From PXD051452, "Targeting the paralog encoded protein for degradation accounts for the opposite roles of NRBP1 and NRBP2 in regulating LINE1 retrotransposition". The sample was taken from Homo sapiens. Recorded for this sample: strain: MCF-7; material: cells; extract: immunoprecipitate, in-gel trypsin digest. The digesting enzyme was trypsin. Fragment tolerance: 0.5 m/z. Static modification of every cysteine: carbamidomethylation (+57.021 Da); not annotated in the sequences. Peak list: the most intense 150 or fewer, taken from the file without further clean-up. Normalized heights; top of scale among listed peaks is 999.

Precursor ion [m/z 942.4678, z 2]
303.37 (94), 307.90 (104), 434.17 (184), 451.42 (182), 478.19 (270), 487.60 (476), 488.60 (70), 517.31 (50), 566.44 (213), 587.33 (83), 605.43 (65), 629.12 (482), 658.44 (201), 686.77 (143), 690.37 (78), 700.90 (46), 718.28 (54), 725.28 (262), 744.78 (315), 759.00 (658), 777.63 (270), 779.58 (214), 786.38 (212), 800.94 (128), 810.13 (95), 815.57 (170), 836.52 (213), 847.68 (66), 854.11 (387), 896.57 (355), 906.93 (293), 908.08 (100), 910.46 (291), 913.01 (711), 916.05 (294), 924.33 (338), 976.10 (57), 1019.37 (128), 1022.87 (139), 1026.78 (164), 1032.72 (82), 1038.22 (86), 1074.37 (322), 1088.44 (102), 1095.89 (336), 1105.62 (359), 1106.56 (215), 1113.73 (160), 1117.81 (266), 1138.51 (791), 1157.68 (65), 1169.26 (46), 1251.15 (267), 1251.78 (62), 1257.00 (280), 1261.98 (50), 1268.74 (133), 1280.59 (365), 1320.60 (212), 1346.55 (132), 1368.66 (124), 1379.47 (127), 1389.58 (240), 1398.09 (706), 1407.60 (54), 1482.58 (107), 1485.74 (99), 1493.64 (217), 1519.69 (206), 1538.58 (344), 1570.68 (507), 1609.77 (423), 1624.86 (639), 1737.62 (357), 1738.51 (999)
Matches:
- [Acetyl]-SAIYQLEEEYENLLK (good)
Molecular formula: C85H130N18O30
Theoretical neutral mass: 1882.9200 Da
Matched intensity: 20%
Cleavages seen: 9 of 14
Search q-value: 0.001
Species: Homo sapiens
Residues the ladder does not order: S1-I3, N12-L13, L14-K15
Interpreted peaks:
ion	m/z
y4	487.60
y4 13C	488.60
b5-18	587.33
b5	605.43
a6	690.37
b6	718.28
y6	779.58
y12^2	786.38
b7	847.68
b9-17	1088.44
b9	1105.62
b9 13C	1106.56
b10-17	1251.78
y10-18	1261.98
b10	1268.74
y11	1407.60
b12-18	1493.64
y12	1570.68
b13	1624.86